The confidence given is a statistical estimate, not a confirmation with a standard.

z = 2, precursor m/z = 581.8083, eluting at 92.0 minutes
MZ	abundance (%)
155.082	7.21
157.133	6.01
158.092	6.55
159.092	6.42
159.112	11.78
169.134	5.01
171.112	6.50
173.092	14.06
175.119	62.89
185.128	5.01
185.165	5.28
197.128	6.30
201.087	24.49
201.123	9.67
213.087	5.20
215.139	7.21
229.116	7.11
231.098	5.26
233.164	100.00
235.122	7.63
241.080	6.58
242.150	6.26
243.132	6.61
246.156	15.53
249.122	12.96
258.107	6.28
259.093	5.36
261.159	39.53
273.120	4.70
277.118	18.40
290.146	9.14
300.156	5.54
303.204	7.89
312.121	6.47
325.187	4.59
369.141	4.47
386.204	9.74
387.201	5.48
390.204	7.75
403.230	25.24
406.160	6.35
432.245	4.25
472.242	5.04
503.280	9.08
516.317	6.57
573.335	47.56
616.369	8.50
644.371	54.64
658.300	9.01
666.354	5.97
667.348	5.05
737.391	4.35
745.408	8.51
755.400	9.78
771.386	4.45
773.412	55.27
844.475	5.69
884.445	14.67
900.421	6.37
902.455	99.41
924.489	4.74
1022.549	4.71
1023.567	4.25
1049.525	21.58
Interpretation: LFEEAGILDR, confident, 99%
PTMs: none; Share of listed intensity explained: 76%; Bond coverage: 9 of 9; Source protein: Ferric uptake regulation protein (mur, Q5LQL1); Protein's organism: Ruegeria pomeroyi; Precursor neutral mass: 1161.602 Da; Order not shown by the fragments: none
Ion assignments: 158.092 -> y1-NH3; 171.112 -> internal GI; 173.092 -> internal EA-CO; 175.119 -> y1; 201.087 -> internal EA; 201.123 -> internal LD-CO; 229.116 -> internal LD; 231.098 -> internal EE-CO; 233.164 -> a2; 241.080 -> internal EE-H2O; 242.150 -> internal AGI; 249.122 -> internal FE-CO; 258.107 -> internal EAG; 259.093 -> internal EE; 261.159 -> b2; 273.120 -> y2-NH3; 277.118 -> internal FE; 290.146 -> y2; 386.204 -> y3-NH3; 390.204 -> b3; 403.230 -> y3; 406.160 -> internal FEE; 516.317 -> y4; 573.335 -> y5; 644.371 -> y6; 755.400 -> y7-H2O; 773.412 -> y7; 884.445 -> y8-H2O; 902.455 -> y8; 1049.525 -> y9

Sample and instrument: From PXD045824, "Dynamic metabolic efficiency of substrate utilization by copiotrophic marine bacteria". The study covers Alteromonas macleodii and Ruegeria pomeroyi DSS-3. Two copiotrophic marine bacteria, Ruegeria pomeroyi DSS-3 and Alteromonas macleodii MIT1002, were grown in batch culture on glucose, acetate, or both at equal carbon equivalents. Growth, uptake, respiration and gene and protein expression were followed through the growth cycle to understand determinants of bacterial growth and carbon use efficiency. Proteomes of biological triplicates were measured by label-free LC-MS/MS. Sample details: strain: DSS-3; material: cells; medium: acetate. The peptides come from proteins digested with trypsin. Acquisition was done on Orbitrap Fusion.